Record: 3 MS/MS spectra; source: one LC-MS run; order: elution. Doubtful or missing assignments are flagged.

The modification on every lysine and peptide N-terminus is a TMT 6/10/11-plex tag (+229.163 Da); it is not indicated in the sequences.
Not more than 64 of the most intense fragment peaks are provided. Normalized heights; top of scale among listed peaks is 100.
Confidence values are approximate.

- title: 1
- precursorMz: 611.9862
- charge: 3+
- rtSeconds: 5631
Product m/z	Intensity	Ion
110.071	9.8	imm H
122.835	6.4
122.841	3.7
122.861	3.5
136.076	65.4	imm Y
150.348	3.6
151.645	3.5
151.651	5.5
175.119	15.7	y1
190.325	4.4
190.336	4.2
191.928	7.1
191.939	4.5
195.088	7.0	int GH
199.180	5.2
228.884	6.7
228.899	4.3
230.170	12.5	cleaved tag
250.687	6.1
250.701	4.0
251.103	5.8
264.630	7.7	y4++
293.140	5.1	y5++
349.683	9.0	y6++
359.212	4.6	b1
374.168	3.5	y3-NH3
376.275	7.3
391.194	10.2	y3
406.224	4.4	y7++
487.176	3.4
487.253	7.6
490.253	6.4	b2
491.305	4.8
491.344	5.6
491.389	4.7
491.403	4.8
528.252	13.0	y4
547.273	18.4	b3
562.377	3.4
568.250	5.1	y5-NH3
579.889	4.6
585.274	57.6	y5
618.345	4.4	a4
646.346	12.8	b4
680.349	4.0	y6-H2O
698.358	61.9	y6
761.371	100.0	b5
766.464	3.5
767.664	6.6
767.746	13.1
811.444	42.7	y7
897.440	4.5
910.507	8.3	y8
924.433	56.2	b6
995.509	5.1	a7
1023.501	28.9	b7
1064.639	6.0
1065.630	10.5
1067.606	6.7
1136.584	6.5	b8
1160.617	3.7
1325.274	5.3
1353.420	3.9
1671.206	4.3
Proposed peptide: EMGVDYVIIGHSER
Confidence in the match: 0.99
Also possible: nothing close
Monoisotopic mass: 1832.9294 Da | Bond coverage: 12 of 13 | Stretches of unproven order: S12-E13

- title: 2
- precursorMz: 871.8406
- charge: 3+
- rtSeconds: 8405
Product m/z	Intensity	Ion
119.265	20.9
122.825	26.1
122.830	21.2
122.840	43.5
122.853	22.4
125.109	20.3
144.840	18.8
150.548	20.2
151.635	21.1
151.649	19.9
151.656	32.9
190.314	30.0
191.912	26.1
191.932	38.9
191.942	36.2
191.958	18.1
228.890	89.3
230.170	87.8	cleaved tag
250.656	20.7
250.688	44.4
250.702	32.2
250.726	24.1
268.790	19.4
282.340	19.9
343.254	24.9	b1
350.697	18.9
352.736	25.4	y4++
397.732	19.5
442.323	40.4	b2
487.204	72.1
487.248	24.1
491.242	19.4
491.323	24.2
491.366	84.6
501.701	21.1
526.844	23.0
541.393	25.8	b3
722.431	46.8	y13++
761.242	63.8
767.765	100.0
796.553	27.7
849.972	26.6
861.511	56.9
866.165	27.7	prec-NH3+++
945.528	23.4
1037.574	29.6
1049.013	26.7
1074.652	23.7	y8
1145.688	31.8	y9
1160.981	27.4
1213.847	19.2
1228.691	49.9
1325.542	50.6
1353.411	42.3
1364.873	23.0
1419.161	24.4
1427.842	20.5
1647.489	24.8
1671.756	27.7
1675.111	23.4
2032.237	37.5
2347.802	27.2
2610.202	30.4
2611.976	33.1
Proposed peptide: LVVSENIADAGGLAAALDTAKR
Confidence in the match: 0.85
Also possible: another sequence or form [0.15]
Monoisotopic mass: 2612.4903 Da | Bond coverage: 7 of 21 | Stretches of unproven order: S4-D9, A10-L13, A15-D18, T19-R22

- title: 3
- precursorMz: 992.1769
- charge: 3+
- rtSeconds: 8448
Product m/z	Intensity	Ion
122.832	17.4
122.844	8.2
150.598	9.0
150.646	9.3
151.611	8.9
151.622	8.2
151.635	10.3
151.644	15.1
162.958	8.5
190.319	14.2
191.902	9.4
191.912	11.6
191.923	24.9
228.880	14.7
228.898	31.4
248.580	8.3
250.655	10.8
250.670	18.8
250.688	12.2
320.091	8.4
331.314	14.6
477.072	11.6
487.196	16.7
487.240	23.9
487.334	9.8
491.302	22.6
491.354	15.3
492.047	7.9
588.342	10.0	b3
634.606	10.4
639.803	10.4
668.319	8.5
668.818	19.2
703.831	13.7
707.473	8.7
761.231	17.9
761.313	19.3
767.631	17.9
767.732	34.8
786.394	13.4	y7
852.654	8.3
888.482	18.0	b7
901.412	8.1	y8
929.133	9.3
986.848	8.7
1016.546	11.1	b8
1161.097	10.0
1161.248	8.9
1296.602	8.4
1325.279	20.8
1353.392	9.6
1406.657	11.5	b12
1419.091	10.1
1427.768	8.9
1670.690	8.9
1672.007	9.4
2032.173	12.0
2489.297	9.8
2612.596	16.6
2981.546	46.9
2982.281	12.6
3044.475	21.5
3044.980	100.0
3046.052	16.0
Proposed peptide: NMITGAAQM(+15.99)DGAILVVAATDGPMPQTR
Confidence in the match: 0.60
Also possible: another sequence or form [0.40]

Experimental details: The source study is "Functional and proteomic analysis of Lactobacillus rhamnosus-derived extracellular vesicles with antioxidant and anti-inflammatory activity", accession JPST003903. Source organism: Lacticaseibacillus rhamnosus. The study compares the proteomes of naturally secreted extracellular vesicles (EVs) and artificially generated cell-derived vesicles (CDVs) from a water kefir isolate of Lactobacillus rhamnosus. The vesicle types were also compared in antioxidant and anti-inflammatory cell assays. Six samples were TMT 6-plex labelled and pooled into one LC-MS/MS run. Experimental condition: strain: BS-Pro-8 (KCTC 15876BP); material: bacterial vesicles (extracellular vesicles and cell-derived vesicles, pooled); method: TMT 6-plex, nano-LC C18, Orbitrap Exploris 480; tmt channels: extracellular vesicles and cell-derived vesicles. Enzyme: trypsin. The data were collected using HCD fragmentation.